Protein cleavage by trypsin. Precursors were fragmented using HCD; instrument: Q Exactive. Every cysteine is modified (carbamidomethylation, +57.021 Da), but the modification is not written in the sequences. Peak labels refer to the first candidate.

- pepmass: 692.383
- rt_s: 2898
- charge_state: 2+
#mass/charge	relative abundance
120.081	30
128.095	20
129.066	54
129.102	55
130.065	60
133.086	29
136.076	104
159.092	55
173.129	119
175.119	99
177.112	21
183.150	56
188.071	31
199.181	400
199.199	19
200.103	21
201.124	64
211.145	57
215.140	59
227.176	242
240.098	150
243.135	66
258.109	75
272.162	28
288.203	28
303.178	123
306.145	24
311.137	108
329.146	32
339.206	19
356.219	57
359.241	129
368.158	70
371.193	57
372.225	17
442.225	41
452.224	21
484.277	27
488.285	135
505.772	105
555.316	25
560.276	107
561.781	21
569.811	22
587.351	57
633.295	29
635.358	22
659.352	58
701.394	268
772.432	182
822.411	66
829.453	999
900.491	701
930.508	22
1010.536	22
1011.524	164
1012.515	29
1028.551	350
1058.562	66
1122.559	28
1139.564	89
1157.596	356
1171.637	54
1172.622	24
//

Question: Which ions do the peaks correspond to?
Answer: 129.066 = internal-AG, 175.119 = y1, 199.181 = a2, 200.103 = internal-QA, 215.140 = internal-LE-CO, 227.176 = b2, 240.098 = internal-EQ-H2O, 243.135 = internal-LE, 258.109 = internal-EQ, 288.203 = y2, 311.137 = internal-EQA-H2O, 329.146 = internal-EQA, 356.219 = b3, 359.241 = y3, 371.193 = internal-LEQ, 484.277 = b4, 488.285 = y4, 505.772 = y10-H2O(2+), 555.316 = b5, 587.351 = y5, 701.394 = y6, 772.432 = y7, 829.453 = y8, 900.491 = y9, 1010.536 = y10-H2O, 1011.524 = y10-NH3, 1028.551 = y10, 1157.596 = y11

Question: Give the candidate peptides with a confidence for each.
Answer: LLEQAGANVEALR
Reliability: near certain, 99%

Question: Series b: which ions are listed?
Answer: b2, b3, b4 and b5.

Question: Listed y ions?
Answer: y1, y2, y3, y4, y5, y6, y7, y8, y9, y10 and y11.

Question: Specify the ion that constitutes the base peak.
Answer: The ion observed at m/z 829.453 is y8. It represents the last 8 residues (GANVEALR), charge 1+.

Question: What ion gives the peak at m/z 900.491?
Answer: Assignment for m/z 900.491: y9, i.e. the last 9 residues (AGANVEALR), charge 1+.